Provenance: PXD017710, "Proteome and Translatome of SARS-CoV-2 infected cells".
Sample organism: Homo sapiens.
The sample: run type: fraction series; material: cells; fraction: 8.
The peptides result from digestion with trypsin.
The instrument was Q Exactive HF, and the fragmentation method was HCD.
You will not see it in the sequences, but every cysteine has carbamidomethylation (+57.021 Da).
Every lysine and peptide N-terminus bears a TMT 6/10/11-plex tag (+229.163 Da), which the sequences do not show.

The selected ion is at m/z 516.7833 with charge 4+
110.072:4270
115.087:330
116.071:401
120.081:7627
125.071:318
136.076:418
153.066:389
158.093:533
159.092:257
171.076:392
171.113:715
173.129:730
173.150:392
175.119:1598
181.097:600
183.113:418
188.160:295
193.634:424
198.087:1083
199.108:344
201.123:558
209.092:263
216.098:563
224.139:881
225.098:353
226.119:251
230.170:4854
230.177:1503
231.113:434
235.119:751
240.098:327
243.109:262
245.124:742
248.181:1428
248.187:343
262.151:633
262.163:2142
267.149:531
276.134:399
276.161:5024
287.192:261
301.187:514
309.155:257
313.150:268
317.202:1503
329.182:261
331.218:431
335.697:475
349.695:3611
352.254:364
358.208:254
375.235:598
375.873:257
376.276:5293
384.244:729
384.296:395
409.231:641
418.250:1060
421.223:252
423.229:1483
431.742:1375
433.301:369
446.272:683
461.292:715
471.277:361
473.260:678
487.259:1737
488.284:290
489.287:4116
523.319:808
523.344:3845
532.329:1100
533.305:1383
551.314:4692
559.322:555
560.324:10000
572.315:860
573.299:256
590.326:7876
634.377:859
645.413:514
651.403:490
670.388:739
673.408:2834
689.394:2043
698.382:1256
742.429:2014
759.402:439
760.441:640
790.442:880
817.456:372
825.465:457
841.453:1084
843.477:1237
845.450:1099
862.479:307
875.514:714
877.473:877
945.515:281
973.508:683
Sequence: SPHFFQPTNQQFK
Confidence: 0.99
Calculated monoisotopic mass: 2063.0994 Da
Error: +2.3 ppm
Intensity explained: 42%
Bonds covered: 8 of 12
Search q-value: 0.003
Species: Homo sapiens
Neutral mass: 2063.104 Da
Stretches of unproven order: P2-H3, P7-Q10
Ion assignments: 110.07 = H immonium; 120.08 = F immonium; 230.17 = intact tag; 276.16 = b3++; 313.15 = PTN internal; 317.20 = b1; 349.70 = b4++; 376.28 = y1; 423.23 = b5++; 487.26 = b6++; 523.32 = a3; 523.34 = y2; 533.31 = b3-H2O; 551.31 = b3; 634.38 = y3-NH3; 651.40 = y3; 670.39 = a4; 698.38 = b4; 817.46 = a5; 845.45 = b5; 945.52 = a6; 973.51 = b6